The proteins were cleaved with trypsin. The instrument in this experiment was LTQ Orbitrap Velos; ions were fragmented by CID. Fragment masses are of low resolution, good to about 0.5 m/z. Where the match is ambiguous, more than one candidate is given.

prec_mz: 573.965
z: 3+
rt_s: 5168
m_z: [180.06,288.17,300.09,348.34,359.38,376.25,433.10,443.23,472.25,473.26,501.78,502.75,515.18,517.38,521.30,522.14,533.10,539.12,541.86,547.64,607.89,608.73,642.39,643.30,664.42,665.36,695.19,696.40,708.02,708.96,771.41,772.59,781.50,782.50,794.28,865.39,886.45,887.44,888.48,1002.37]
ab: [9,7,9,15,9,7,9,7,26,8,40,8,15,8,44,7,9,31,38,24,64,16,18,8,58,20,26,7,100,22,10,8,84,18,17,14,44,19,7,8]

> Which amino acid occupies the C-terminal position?
R, that is, arginine.

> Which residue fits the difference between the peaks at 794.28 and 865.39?
Between the peaks lies a gap of 71.11, matching alanine (A), for which the residue mass is 71.04.

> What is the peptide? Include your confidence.
GTFSLVIHAVHEEDR(+10.01)
Posterior probability: 0.99

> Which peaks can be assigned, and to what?
288.17 is b3-H2O, 300.09 is y2, 348.34 is y5²⁺, 433.10 is y7²⁺, 443.23 is y11³⁺, 472.25 is y12³⁺, 501.78 is y8²⁺, 521.30 is y13³⁺, 607.89 is y10²⁺, 664.42 is y11²⁺, 695.19 is y5, 708.02 is y12²⁺, 781.50 is y13²⁺, 794.28 is y6, 865.39 is y7, 1002.37 is y8

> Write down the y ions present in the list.
y2, y5, y6, y7, y8, y10, y11, y12 and y13.

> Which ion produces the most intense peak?
Ion: y12²⁺. m/z: 708.02. Corresponds to the last 12 residues (SLVIHAVHEEDR), charge 2+.

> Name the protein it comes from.
Myosin light chain kinase, smooth muscle (MYLK, Q15746), residues 87 to 101.

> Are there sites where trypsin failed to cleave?
None.